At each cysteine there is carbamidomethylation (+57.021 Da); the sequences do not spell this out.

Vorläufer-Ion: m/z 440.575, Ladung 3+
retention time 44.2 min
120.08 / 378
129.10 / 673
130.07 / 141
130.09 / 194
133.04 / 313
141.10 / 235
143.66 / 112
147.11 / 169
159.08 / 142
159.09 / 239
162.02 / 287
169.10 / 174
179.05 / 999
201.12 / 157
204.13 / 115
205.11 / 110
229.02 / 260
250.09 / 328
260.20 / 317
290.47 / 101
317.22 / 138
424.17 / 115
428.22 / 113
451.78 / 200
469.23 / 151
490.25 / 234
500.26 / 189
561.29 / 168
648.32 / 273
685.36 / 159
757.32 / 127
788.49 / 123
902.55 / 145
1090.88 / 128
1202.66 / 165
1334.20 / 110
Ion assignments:
y1 +C: 179.05
y2 +A: 250.09
b2 2+ +KK: 129.10
b7: 788.49
b8 +N: 902.55
b8 2+: 451.78
imm(F): 120.08
imm(C(cam)): 133.04
Candidates:
  KKATVFLNPAAC	0.90
Elemental formula: C59H98N16O16S
Calculated monoisotopic mass: 1318.7067 Da
Bonds covered: 5 of 11
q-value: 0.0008
Source protein: Acylglycerol kinase, mitochondrial (AGK, Q53H12)
Organism: Homo sapiens
Precursor neutral mass: 1318.703 Da

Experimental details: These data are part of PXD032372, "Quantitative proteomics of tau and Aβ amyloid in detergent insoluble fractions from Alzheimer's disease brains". This one is from Homo sapiens. Experimental condition: material: frontal cortex; clinical group: Alzheimer's disease. Proteolysis: Lys-N. Instrument: Orbitrap Eclipse (fragmentation by HCD).